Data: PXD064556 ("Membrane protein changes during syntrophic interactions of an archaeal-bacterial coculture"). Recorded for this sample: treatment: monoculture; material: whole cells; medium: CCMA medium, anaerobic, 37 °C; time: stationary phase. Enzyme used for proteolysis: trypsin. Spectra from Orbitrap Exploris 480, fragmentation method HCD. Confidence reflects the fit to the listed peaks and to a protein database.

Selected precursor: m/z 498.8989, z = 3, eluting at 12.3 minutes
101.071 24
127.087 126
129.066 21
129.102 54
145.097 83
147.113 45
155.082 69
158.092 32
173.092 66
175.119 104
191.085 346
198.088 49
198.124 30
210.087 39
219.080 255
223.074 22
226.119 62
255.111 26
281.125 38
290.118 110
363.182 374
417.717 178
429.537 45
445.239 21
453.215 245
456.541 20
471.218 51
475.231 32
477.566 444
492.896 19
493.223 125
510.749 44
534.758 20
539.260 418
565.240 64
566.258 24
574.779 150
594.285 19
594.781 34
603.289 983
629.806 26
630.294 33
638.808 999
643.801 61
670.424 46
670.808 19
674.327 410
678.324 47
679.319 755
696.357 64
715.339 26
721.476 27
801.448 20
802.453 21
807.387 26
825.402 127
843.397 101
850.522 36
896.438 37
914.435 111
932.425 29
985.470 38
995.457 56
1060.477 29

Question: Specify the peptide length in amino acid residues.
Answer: 15 residues.

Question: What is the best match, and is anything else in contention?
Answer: M[Oxidation]AAGAGADRISDGMR 0.99

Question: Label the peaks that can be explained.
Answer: 101.07 int. AG-CO, 129.07 int. AG, 155.08 b2-CH4SO, 158.09 y1-NH3, 175.12 y1, 191.09 a2, 219.08 b2, 226.12 b3-CH4SO, 290.12 b3, 363.18 y3, 417.72 y7 2+, 475.23 y8 2+, 477.57 precursor-CH4SO 3+, 492.90 precursor-H2O 3+, 493.22 precursor-NH3 3+, 510.75 y9 2+, 539.26 y10 2+, 565.24 y5, 574.78 y11 2+, 594.29 y12-H2O 2+, 594.78 y12-NH3 2+, 603.29 y12 2+, 629.81 y13-H2O 2+, 630.29 y13-NH3 2+, 638.81 y13 2+, 674.33 y14 2+, 678.32 y6, 932.43 y8-NH3, 1060.48 y10-NH3

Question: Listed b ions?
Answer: b2 and b3.